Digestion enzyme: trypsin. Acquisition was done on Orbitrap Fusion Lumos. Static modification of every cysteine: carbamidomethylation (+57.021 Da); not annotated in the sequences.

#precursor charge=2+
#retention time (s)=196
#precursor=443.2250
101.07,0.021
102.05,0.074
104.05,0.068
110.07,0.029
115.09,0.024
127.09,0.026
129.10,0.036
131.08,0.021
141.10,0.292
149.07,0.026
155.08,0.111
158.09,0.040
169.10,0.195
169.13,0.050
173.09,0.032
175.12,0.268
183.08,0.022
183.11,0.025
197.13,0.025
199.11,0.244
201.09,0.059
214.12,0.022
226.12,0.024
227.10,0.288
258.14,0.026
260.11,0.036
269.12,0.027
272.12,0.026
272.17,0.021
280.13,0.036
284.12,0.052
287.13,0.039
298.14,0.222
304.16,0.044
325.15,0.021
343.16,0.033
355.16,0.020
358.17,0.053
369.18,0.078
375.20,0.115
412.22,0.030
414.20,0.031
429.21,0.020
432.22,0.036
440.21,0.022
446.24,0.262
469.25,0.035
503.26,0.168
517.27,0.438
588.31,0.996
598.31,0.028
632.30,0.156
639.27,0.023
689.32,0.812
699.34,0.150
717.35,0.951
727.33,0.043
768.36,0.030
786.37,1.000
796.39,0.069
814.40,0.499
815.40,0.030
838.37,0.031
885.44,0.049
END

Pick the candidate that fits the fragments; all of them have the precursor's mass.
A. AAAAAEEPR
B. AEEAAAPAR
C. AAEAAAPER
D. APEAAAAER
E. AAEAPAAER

The answer is D. b and y ions matched to peaks: 4 for A, 3 for B, 6 for C, 12 for D and 8 for E.

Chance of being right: 0.99
Fragment ions: y(1)+ 175.12, y(2)+ 304.16, y(3)+ 375.20, y(4)+ 446.24, y(5)+ 517.27, y(6)+ 588.31, y(7)+ 717.35, y(8)+ 814.40, b(2)+ 169.10, b(3)+ 298.14, b(4)+ 369.18, b(5)+ 440.21, y(1)-NH3+ 158.09, y(2)-NH3+ 287.13, y(3)-NH3+ 358.17, y(4)-NH3+ 429.21, y(7)-H2O+ 699.34, y(8)-H2O+ 796.39, b(3)-H2O+ 280.13, a(2)+ 141.10, a(5)+ 412.22, parent+ 885.44, internal EA-CO 173.09, internal EA-H2O 183.08, internal PE-CO 199.11, internal EA 201.09, internal AAA 214.12, internal PE 227.10, internal EAA 272.12, internal EAAA 343.16, imm E 102.05